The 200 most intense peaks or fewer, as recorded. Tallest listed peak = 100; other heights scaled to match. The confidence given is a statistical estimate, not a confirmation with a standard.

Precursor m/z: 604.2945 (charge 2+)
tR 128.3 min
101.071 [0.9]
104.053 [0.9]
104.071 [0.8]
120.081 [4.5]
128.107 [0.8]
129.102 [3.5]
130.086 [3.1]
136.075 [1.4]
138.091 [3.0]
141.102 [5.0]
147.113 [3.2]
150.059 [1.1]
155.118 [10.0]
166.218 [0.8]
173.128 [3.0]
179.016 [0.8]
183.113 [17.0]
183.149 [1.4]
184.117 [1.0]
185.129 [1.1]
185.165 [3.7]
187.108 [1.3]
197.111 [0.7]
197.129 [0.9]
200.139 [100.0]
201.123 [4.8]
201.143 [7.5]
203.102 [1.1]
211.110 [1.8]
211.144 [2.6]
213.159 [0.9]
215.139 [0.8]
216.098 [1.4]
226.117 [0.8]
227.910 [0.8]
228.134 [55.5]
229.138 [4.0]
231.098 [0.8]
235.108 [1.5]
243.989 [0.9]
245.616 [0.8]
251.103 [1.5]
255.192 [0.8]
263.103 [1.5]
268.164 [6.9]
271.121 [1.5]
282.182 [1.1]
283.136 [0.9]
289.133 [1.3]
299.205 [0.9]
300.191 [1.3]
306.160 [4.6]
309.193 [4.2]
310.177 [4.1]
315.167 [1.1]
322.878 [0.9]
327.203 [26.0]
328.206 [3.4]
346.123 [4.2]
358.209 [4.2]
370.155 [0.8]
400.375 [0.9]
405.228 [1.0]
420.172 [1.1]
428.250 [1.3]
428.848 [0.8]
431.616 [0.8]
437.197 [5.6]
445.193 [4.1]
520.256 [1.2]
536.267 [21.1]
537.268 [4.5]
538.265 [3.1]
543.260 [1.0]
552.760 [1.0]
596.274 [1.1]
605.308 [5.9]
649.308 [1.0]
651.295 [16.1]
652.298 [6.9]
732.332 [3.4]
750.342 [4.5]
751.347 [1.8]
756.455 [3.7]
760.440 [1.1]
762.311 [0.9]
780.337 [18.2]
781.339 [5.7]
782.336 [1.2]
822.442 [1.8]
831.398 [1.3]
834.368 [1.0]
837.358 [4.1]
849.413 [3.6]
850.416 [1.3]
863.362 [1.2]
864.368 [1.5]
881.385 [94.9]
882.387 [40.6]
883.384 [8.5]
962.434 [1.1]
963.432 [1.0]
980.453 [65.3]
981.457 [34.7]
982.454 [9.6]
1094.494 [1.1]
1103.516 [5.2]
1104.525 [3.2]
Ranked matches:
- NLVTEDVMRM, confident
Calculated mass: 1206.5737 Da
Precursor mass error: +0.6 ppm
From protein: Glucose-6-phosphate isomerase (GPI, P06744)
Protein's organism: Homo sapiens
Order not shown by the fragments: N1-L2
Labelled peaks:
150.059	y1
306.160	y2
437.197	y3
536.267	y4
651.295	y5
780.337	y6
881.385	y7
980.453	y8
228.134	b2
327.203	b3
428.250	b4
289.133	y2-NH3
420.172	y3-NH3
962.434	y8-H2O
538.265	y9-H2O++
211.110	b2-NH3
309.193	b3-H2O
310.177	b3-NH3
200.139	a2
299.205	a3
173.128	VT-CO internal
183.113	VT-H2O internal
185.165	LV-CO internal
201.123	VT internal
203.102	TE-CO internal
213.159	LV internal
231.098	TE internal
346.123	TED internal
445.193	VTED internal
104.053	immonium M
184.117	VT-H2O internal isotope
201.143	a2 isotope
229.138	b2 isotope
328.206	b3 isotope
537.268	y4 isotope
652.298	y5 isotope
781.339	y6 isotope
782.336	y6 2nd isotope
882.387	y7 isotope
883.384	y7 2nd isotope
963.432	y8-H2O isotope
981.457	y8 isotope
982.454	y8 2nd isotope

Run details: Organism: Homo sapiens. The sample: method: Q Exactive, LC-MS/MS. The spectra were recorded with HCD fragmentation.